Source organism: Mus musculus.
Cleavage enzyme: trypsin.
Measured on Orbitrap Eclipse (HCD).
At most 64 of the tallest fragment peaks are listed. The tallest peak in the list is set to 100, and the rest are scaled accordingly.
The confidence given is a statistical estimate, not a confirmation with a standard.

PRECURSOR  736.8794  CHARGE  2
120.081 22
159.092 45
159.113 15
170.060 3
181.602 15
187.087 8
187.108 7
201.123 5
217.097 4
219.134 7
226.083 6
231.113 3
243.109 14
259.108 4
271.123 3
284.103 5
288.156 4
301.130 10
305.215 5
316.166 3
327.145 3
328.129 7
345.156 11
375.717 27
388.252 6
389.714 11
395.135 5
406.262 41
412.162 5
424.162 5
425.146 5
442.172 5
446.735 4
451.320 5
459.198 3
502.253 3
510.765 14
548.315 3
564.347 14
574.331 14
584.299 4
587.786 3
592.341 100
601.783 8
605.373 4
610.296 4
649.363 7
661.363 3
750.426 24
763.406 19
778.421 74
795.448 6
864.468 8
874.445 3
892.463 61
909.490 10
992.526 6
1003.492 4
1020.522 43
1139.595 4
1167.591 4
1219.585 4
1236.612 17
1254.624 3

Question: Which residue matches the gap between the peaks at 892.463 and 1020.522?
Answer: The spacing comes out at 128.059. That corresponds to glutamine (Q), residue mass 128.059.

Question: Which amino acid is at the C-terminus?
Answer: Threonine, symbol T.

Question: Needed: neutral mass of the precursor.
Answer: 1471.744 Da, which is the difference m/z − 1.00728 multiplied by 2.

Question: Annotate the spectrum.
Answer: y(2) (219.13); b(1) (406.26); b(2) (592.34); b(3) (778.42); b(4) (892.46); b(5) (1020.52); b(6) (1167.59); b(7) (1254.62); y(2)-H2O (201.12); y(3)-H2O (288.16); b(2)-H2O (574.33); b(4)-H2O (874.45); b(5)-NH3 (1003.49); b(7)-H2O (1236.61); a(2) (564.35); a(3) (750.43); a(4) (864.47); a(5) (992.53); a(6) (1139.60); int SV-CO (159.11); int SV (187.11); int NQ (243.11); int WN (301.13); imm(F) (120.08); imm(W) (159.09); tag ion (305.22)

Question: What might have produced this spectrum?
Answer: (+304.21)-TWWNQFSVT (confidence 99%)

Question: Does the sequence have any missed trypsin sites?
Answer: No missed sites.

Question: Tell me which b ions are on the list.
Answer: b1, b2, b3, b4, b5, b6 and b7.